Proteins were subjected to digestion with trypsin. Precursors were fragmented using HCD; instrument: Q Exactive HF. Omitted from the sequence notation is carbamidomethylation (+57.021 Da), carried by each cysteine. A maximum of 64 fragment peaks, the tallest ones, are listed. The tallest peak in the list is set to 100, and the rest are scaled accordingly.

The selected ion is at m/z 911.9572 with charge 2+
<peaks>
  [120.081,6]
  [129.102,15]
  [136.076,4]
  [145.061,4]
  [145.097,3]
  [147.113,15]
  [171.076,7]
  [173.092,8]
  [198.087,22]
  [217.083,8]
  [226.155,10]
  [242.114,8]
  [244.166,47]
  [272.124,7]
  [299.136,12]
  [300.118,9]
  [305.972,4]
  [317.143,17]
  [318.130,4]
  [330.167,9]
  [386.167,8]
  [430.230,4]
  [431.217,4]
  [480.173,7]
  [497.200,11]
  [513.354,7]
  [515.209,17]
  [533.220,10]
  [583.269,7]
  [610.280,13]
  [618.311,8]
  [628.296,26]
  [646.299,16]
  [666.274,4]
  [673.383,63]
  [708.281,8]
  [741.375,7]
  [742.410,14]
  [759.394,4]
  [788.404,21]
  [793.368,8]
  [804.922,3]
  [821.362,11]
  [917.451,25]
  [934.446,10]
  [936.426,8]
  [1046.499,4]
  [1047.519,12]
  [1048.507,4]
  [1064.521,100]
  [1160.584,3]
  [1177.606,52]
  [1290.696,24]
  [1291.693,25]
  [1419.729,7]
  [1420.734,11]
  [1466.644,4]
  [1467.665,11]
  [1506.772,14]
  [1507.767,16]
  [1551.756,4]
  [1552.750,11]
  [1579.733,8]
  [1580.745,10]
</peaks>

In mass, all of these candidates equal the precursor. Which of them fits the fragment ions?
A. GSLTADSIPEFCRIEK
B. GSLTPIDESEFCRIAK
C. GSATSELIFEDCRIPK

Pick C, GSATSELIFEDCRIPK. Matched b and y fragment ions: 3 for A, 2 for B and 18 for C.

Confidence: secure
Identified fragments: 147.113: y_1, 244.166: y_2, 513.354: y_4, 673.383: y_5, 788.404: y_6, 917.451: y_7, 1064.521: y_8, 1177.606: y_9, 1290.696: y_10, 1419.729: y_11, 1506.772: y_12, 145.061: b_2, 317.143: b_4, 533.220: b_6, 646.299: b_7, 759.394: b_8, 1466.644: b_13, 1579.733: b_14, 129.102: y_1-H2O, 226.155: y_2-H2O, 1046.499: y_8-H2O, 1160.584: y_9-NH3, 198.087: b_3-H2O, 299.136: b_4-H2O, 386.167: b_5-H2O, 515.209: b_6-H2O, 628.296: b_7-H2O, 741.375: b_8-H2O, 618.311: a_7, 1551.756: a_14, 145.097: int. AT-CO, 173.092: int. AT, 217.083: int. SE, 300.118: int. TSE-H2O, 318.130: int. TSE, 330.167: int. SEL, 431.217: int. TSEL, 120.081: Imm-F, 1291.693: y_10 isotope, 1420.734: y_11 isotope, 1507.767: y_12 isotope, 1580.745: b_14 isotope